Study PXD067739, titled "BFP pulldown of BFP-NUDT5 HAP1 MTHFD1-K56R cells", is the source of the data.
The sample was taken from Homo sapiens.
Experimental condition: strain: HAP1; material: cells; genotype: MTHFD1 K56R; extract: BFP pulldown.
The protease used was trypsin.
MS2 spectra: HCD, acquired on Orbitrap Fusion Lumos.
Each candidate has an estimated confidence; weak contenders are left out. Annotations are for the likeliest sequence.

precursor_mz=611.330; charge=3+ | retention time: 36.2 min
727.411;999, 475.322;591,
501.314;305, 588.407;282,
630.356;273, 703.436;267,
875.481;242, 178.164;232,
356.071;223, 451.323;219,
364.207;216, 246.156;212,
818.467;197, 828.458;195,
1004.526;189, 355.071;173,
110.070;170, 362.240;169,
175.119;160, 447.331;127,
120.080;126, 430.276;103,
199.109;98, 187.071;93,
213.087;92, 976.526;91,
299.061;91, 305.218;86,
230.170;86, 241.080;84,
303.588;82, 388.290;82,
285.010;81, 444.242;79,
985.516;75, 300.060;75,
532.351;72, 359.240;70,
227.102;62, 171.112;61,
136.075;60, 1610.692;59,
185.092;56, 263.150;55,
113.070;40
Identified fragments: 727.411 [y7], 475.322 [b2], 501.314 [y5], 588.407 [b3], 630.356 [y6], 703.436 [b4], 875.481 [b6], 364.207 [y7(2+)], 818.467 [b5], 828.458 [y8], 1004.526 [b7], 362.240 [b1], 175.119 [y1], 447.331 [a2], 430.276 [y4], 199.109 [TP internal], 187.071 [GE internal], 976.526 [a7], 305.218 [intact tag], 359.240 [y3], 227.102 [PE internal], 171.112 [TP-CO internal]
Interpretation: (+304.21)-GLIDDGETPEAAALR
Probability: 0.99
Modified residues: a TMTpro tag on the N-terminus
Formula: C72[13C]7H131N19[15N]2O28
Monoisotopic mass: 1830.9648 Da
Explained intensity: 66%
Backbone bonds with an ion: 13 of 14
Source protein: ADP-sugar pyrophosphatase (NUDT5, Q9UKK9)
Position in protein: 97-111
Order taken from the database: A13-L14